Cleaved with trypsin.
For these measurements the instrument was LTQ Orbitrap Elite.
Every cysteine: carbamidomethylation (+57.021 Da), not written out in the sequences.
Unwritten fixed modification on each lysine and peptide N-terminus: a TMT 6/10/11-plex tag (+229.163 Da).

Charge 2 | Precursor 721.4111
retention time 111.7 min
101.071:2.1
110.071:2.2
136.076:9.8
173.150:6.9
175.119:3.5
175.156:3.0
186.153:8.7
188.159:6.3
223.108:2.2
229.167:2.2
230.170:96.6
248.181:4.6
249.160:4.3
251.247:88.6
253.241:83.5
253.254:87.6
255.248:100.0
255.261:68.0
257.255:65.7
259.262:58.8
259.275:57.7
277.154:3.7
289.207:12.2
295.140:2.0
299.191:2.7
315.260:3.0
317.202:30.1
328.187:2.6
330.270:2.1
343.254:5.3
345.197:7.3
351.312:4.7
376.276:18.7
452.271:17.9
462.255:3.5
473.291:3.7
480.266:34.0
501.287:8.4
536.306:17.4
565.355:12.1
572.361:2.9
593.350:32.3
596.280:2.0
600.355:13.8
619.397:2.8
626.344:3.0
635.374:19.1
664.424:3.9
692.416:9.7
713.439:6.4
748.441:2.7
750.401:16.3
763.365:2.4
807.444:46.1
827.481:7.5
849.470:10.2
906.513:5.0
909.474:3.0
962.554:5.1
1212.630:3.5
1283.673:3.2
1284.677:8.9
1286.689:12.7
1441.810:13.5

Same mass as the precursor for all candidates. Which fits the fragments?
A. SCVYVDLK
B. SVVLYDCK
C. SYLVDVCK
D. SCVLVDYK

Select C (SYLVDVCK). Per candidate, the matched b and y ions number 2 for A, 4 for B, 12 for C and 2 for D.

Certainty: secure
Fragment annotation:
imm(Y)	136.076
tag ion	230.170
a1	289.207
b1	317.202
internal LVD	328.187
y1	376.276
a2	452.271
b2-H2O	462.255
b2	480.266
y2	536.306
a3	565.355
b3	593.350
y3	635.374
a4	664.424
b4	692.416
y4	750.401
b5	807.444
y5	849.470
b6	906.513
y6	962.554
precursor	1441.810